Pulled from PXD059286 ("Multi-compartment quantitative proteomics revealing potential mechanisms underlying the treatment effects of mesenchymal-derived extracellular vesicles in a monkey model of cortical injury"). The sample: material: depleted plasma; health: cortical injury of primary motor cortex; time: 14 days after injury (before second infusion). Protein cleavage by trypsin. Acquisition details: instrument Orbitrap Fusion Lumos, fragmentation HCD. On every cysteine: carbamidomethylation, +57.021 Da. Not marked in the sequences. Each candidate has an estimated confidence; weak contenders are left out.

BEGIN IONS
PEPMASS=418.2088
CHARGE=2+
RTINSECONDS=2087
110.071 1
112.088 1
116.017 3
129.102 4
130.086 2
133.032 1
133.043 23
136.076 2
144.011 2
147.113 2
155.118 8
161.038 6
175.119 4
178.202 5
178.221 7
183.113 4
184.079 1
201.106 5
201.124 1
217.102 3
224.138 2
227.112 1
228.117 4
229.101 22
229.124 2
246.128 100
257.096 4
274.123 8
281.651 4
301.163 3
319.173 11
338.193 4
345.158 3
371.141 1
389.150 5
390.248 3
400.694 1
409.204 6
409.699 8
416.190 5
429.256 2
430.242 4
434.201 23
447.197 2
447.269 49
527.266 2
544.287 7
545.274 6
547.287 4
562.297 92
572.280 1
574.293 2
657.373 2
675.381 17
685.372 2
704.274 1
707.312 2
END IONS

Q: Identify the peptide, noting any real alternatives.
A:
#1 CLDGSRK | very strong

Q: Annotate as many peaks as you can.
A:
112.088 imm. R-NH3
129.102 y1-H2O
130.086 y1-NH3
133.043 a1
147.113 y1
224.138 y4++
246.128 a2
274.123 b2
281.651 y5++
301.163 internal-GSR
338.193 y6++
345.158 b6++
371.141 b3-H2O
389.150 b3
390.248 y3
409.204 p-H2O++
409.699 p-NH3++
416.190 internal-DGSR
429.256 y4-H2O
430.242 y4-NH3
447.269 y4
544.287 y5-H2O
545.274 y5-NH3
562.297 y5
657.373 y6-H2O
675.381 y6

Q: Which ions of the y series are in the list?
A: y1, y3, y4, y5 and y6.

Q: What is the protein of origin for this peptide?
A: Serotransferrin (TF, F7DHR8), residues 582 to 588; number of other genes with the same peptide: 1.

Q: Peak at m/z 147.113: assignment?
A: The peak at m/z 147.113 comes from y1, that is, the last residue (K), charge 1+.

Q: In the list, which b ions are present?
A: b2, b3 and b6.